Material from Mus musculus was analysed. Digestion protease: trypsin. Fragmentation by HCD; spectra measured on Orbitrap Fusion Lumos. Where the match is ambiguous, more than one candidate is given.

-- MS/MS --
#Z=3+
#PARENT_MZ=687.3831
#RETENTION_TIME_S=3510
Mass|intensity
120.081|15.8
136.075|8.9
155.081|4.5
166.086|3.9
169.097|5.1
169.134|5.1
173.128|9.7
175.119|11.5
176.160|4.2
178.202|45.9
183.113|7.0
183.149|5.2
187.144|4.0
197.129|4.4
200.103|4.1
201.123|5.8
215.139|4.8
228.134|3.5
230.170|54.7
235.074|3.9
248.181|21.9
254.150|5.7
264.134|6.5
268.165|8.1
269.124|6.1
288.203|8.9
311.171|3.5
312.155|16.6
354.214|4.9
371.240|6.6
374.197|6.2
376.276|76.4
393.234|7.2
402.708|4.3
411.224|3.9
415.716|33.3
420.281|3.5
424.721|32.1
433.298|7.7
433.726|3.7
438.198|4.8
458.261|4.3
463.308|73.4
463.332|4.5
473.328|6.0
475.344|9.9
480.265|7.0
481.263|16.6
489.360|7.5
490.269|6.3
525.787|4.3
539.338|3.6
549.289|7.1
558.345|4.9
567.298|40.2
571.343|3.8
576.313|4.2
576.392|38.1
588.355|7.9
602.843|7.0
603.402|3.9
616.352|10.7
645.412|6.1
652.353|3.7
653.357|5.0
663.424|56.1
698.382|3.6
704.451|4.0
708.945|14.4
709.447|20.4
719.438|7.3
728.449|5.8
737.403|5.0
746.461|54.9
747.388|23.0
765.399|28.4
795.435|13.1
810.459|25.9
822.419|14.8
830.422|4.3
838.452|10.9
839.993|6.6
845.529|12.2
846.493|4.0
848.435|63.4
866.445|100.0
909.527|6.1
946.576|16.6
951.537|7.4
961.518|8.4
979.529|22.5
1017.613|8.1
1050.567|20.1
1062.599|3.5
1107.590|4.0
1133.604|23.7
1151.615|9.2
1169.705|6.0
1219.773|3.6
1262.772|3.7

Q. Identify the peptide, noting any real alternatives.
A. (+229.16)-YSSPTTIATVM(+15.99)SLSK(+229.16)
Reliability: 0.99
Runners-up: none close

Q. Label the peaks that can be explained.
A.
imm(Y) 136.075
TV-CO internal 173.128
TV-H2O internal 183.113
TI-CO internal 187.144
TI-H2O internal 197.129
TV internal 201.123
TI internal 215.139
cleaved tag 230.170
M(+15.99)S internal 235.074
y1 376.276
b1 393.234
y2 463.308
b2 480.265
b3-H2O 549.289
b3 567.298
y3 576.392
y4-H2O 645.412
y4 663.424
a5 737.403
y5-CH4SO 746.461
b5-H2O 747.388
b5 765.399
y5 810.459
a6 838.452
y6-CH4SO 845.529
b6-H2O 848.435
b6 866.445
y6 909.527
y7-CH4SO 946.576
a7 951.537
b7-H2O 961.518
b7 979.529
y8-CH4SO 1017.613
b8 1050.567
b9-H2O 1133.604
b9 1151.615

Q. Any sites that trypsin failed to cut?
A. No, none.

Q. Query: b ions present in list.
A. b1, b2, b3, b5, b6, b7, b8 and b9.

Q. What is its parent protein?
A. Peroxisomal bifunctional enzyme (Ehhadh, Q9DBM2), residues 445 to 459.

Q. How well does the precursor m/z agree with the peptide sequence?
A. Error -0.1 ppm vs. calculated m/z 687.3832.